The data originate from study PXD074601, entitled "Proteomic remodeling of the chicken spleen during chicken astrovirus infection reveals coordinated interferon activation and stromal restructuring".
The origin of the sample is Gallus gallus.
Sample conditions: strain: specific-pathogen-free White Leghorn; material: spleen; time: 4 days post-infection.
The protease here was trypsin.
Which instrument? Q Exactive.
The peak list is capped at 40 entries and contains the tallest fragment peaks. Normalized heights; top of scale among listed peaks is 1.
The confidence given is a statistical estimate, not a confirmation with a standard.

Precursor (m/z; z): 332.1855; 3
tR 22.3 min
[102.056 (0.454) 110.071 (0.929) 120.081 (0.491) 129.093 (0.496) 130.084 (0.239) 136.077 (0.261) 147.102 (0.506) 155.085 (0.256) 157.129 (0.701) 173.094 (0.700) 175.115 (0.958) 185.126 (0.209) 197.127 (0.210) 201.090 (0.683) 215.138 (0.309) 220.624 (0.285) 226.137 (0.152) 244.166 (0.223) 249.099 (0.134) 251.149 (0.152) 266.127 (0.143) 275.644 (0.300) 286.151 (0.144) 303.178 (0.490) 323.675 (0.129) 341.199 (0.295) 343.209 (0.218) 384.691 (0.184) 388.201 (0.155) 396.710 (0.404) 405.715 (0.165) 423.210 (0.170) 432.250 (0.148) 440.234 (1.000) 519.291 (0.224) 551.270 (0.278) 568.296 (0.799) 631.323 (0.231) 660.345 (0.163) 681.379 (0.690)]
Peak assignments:
ion	m/z
y2+	303.178
y3+	440.234
y3++	220.624
y4+	568.296
y5+	681.379
y5++	341.199
y6++	405.715
b2+	185.126
y2-NH3+	286.151
y3-NH3+	423.210
y4-NH3+	551.270
y6-H2O++	396.710
E immonium	102.056
H immonium	110.071
Candidate: LAELQHQR
Match confidence: very strong, 99%
Also possible: n/a
Theoretical neutral mass: 993.5356 Da; Mass error: -0.9 ppm; Backbone bonds with an ion: 5 of 7; Protein: MAP7 domain containing 3 (MAP7D3, A0A8V0YXG0); Stretches of unproven order: L1-A2, Q7-R8